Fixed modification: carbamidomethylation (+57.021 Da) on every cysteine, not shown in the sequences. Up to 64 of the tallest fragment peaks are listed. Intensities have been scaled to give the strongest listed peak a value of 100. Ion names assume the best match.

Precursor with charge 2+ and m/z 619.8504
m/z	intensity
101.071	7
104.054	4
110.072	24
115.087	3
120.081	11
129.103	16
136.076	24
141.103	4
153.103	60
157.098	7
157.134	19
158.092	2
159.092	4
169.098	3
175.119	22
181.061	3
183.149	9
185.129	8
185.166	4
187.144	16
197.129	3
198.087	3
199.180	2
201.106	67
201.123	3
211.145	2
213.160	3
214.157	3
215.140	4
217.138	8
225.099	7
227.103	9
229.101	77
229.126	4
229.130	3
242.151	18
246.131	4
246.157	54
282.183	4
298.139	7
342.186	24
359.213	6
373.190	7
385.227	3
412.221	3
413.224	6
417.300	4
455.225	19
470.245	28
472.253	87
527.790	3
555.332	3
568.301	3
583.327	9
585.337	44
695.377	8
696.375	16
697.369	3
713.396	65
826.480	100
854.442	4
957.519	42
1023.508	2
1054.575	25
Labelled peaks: 175.119 = y(1), 246.157 = y(2), 472.253 = y(4), 585.337 = y(5), 713.396 = y(6), 826.480 = y(7), 957.519 = y(8), 1054.575 = y(9), 527.790 = y(9)(2+), 185.129 = b(2), 282.183 = b(3), 413.224 = b(4), 158.092 = y(1)-NH3, 229.130 = y(2)-NH3, 455.225 = y(4)-NH3, 696.375 = y(6)-NH3, 157.134 = a(2), 385.227 = a(4), 141.103 = AP-CO internal, 169.098 = AP internal, 183.149 = IP-CO internal, 201.106 = PM-CO internal, 211.145 = IP internal, 214.157 = LQ-CO internal, 227.103 = PE internal, 229.101 = PM internal, 242.151 = LQ internal, 298.139 = PEA internal, 342.186 = PML internal, 373.190 = MLQ internal, 470.245 = PMLQ internal, 583.327 = PMLQI internal, 101.071 = immonium Q, 104.054 = immonium M
Proposed sequence: LAPMLQIPEAR
Confidence: confident, 99%
Competing matches: none close
Theoretical neutral mass: 1237.6853 Da
Error: +0.8 ppm
Intensity explained: 76%
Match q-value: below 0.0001
Order not shown by the fragments: L1-A2, P8-E9

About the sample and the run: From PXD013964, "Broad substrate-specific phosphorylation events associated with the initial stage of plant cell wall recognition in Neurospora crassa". Species of origin: Neurospora crassa. The sample: strain: FGSC 2489; genotype: wild type; medium: Vogel's salts, pre-grown on 2% sucrose; treatment: D-xylose; dose: 2 mM; time: 2 minute. Proteins were cut into peptides with trypsin. Mass spectrometer: Q Exactive.